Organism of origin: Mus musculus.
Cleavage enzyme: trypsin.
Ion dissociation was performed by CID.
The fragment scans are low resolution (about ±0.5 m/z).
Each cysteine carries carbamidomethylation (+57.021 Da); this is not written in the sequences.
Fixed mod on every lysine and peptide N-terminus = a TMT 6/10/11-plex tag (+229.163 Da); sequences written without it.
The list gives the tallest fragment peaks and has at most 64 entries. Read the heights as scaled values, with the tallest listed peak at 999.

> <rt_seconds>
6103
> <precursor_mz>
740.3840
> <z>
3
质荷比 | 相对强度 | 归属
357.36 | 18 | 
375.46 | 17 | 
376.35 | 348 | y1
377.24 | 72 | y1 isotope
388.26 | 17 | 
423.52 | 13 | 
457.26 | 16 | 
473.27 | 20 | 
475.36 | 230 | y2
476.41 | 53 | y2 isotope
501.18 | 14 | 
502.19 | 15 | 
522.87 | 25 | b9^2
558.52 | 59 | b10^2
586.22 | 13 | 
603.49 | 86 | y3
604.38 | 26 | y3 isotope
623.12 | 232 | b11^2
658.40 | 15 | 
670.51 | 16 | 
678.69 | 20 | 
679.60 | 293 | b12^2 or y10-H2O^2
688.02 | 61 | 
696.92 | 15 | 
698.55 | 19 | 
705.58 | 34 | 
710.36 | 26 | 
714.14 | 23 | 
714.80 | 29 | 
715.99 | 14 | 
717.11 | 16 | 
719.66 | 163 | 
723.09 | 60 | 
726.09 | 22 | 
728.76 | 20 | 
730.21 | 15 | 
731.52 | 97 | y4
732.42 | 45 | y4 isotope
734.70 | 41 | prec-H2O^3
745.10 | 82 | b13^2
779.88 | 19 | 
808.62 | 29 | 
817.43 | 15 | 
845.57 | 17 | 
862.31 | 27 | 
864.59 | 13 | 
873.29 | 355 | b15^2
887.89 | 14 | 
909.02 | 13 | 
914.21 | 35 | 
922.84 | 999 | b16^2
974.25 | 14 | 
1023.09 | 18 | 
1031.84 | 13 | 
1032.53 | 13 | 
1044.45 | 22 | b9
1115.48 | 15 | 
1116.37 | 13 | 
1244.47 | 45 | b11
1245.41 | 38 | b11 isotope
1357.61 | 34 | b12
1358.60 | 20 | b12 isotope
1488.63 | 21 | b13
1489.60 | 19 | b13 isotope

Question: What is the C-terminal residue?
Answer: Residue: lysine (K).

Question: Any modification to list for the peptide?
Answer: The answer is no.

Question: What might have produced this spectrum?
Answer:
* GVGNGDDEAAELMQQVK: 0.99

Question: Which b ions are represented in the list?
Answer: b9, b10, b11, b12, b13, b15 and b16.

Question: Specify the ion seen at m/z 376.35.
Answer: m/z 376.35, ion y1, the last residue (K), charge 1+.

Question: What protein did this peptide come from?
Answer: Microtubule-associated protein RP/EB family member 1 (Mapre1, Q61166), residues 185 to 201.

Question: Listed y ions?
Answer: y1, y2, y3 and y4.